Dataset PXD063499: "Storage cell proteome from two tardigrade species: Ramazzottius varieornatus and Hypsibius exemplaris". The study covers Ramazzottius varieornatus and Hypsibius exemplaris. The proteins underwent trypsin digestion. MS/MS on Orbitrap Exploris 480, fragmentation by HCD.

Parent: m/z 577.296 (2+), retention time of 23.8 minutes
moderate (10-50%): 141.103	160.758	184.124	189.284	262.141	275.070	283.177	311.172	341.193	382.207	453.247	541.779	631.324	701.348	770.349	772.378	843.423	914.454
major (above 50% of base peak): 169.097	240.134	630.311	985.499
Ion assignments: a2 = 141.103, b2 = 169.097, b3 = 240.134, y2 = 262.141, a4 = 283.177, b4 = 311.172, b5 = 382.207, b6 = 453.247, y12²⁺ = 541.779, y6 = 630.311, y7 = 701.348, y8 = 772.378, y9 = 843.423, y10 = 914.454, y11 = 985.499
Best match: APAAAAAPAAEDK (99%)
Modifications: none; Elemental formula: C49H80N14O18; Monoisotopic mass: 1152.5775 Da; Cleavages seen: 8 of 12; Termini: one end was not made by the enzyme; Residues whose order the peaks leave open: P8-E11, D12-K13